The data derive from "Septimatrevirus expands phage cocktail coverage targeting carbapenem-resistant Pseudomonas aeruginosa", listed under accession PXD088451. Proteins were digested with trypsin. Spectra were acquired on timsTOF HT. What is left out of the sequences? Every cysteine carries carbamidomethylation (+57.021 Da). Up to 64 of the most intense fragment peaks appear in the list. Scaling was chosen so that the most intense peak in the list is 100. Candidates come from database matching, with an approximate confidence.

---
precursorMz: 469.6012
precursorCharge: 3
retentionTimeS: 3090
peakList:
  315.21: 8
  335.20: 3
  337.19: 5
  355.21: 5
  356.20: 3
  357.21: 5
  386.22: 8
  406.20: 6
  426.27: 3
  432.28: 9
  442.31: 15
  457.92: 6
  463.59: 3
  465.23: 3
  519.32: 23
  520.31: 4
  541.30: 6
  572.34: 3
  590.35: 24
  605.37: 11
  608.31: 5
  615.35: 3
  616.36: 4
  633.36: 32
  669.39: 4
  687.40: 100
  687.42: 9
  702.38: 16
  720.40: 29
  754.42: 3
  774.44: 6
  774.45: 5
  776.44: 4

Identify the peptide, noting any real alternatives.
#1 KVEIYSPASVVSK 0.99

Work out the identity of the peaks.
y3-H2O 315.21, y7-H2O(2+) 335.20, b3 357.21, int(EIY) 406.20, y4 432.28, prec-H2O(3+) 463.59, y5 519.32, int(PASVVS) 541.30, y6-H2O 572.34, y6 590.35, a5 605.37, b5-H2O 615.35, b5 633.36, y7-H2O 669.39, y7 687.40, b6-H2O 702.38, b6 720.40, y8 774.44

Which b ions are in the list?
b3, b5 and b6.

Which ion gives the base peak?
Identity of m/z 687.40: y7 - the last 7 residues (PASVVSK), charge 1+.

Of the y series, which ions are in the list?
y4, y5, y6, y7 and y8.